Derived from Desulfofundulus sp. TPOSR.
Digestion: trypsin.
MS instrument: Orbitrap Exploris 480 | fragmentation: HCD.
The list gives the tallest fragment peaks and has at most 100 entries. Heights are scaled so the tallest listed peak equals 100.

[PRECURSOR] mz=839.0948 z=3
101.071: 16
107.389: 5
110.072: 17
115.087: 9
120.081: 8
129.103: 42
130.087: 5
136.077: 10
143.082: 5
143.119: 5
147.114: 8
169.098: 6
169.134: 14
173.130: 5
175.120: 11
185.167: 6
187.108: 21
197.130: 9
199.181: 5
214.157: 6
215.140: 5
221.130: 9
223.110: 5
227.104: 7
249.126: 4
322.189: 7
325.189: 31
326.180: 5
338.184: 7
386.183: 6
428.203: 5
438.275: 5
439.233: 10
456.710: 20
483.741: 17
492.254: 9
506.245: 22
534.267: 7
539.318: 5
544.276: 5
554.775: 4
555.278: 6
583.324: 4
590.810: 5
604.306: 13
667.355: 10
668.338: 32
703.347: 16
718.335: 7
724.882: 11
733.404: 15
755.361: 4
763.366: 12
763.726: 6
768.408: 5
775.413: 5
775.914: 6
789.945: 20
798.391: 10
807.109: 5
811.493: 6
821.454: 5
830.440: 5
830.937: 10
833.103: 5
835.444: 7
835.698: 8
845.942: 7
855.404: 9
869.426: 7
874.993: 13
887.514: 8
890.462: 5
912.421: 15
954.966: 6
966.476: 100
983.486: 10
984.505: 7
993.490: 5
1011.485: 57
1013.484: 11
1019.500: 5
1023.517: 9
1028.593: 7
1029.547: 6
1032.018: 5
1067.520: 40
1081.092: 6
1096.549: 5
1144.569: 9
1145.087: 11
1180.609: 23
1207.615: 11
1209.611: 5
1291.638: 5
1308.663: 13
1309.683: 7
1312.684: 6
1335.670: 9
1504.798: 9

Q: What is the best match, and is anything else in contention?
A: TFHNAFHGVPVQITPAMLDTYR, firm, 99%

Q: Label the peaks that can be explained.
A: Q immonium (101.071) | H immonium (110.072) | F immonium (120.081) | Y immonium (136.077) | internal-PA (169.098) | internal-VP-CO (169.134) | y1 (175.120) | internal-VP (197.130) | internal-IT (215.140) | a2 (221.130) | b2 (249.126) | internal-PVQ (325.189) | y2 (338.184) | b3 (386.183) | b7++ (428.203) | internal-PVQI (438.275) | y3 (439.233) | b8++ (456.710) | y8++ (483.741) | b9++ (506.245) | y9++ (534.267) | b10++ (554.775) | b10++ isotope (555.278) | y10++ (590.810) | b11++ (604.306) | y5 (667.355) | b12++ (668.338) | b6 (718.335) | b13++ (724.882) | b14++ (775.413) | b14++ isotope (775.914) | y6 (798.391) | y15++ (830.937) | prec-H2O+++ (833.103) | b7 (855.404) | y7 (869.426) | y16-H2O++ (890.462) | b8 (912.421) | y8 (966.476) | a9 (983.486) | b9-H2O (993.490) | b9 (1011.485) | y9 (1067.520) | y10 (1180.609) | b11 (1207.615) | y11-NH3 (1291.638) | y11 (1308.663) | b12 (1335.670) | y13 (1504.798)

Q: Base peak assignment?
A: m/z 966.476, ion y8, the last 8 residues (PAMLDTYR), charge 1+.

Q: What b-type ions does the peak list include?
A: b2, b3, b6, b7, b8, b9, b10, b11, b12, b13 and b14.

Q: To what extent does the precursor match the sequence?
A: Error +5.9 ppm vs. calculated m/z 839.0899.

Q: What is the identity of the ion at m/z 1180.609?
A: The peak at m/z 1180.609 is y10: the last 10 residues (ITPAMLDTYR), charge 1+.